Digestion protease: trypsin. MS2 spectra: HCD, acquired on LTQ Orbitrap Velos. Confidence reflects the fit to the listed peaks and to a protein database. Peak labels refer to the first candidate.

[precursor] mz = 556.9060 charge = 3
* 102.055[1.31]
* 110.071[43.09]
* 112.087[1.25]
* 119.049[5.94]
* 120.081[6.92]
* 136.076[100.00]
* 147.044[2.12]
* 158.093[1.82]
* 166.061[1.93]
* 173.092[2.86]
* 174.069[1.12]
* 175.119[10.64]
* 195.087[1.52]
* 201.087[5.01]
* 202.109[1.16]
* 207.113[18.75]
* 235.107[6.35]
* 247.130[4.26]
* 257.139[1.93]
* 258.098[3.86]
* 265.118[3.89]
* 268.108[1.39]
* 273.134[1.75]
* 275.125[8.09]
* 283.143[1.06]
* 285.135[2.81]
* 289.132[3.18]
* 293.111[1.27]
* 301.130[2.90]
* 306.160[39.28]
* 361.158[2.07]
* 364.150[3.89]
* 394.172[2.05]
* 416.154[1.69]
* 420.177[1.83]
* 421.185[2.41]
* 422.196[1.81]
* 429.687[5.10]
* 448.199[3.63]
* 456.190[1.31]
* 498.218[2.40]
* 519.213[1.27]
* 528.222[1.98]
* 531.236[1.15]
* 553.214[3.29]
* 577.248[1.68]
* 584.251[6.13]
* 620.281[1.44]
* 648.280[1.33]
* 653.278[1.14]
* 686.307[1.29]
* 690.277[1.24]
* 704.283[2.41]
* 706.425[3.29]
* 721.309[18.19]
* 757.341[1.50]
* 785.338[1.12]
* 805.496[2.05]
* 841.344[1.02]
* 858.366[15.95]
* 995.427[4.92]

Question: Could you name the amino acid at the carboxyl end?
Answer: Arginine, written R.

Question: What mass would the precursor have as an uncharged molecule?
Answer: Evaluating 3 × (m/z − 1.00728) gives 1667.696 Da.

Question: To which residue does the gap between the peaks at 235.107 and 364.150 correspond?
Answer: Observed 129.043, residue mass 129.043, matched to glutamate (E).

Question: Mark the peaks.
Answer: 136.076 Y immonium, 110.071 H immonium, 306.160 y2+, 207.113 a2+, 721.309 y5+, 858.366 y6+, 175.119 y1+, 275.125 internal HH, 120.081 F immonium, 235.107 b2+, 584.251 y4+, 429.687 y6++, 201.087 internal AE, 995.427 y7+, 247.130 internal HH-CO, 265.118 internal EY-CO, 364.150 b3+, 448.199 internal YFH, 553.214 internal HHYD, 289.132 y2-NH3+, 301.130 internal HY, 173.092 internal AE-CO, 285.135 internal FH, 421.185 y3+, 704.283 y5-NH3+, 498.218 y7++, 361.158 y5++, 257.139 internal FH-CO, 158.093 y1-NH3+, 422.196 internal FHH, 273.134 internal HY-CO, 416.154 internal HYD, 102.055 E immonium, 293.111 internal EY, 112.087 R-NH3 immonium, 653.278 y9++, 841.344 y6-NH3+

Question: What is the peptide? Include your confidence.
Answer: YAEYFHHHYDMR - confident

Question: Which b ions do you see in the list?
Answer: b2 and b3.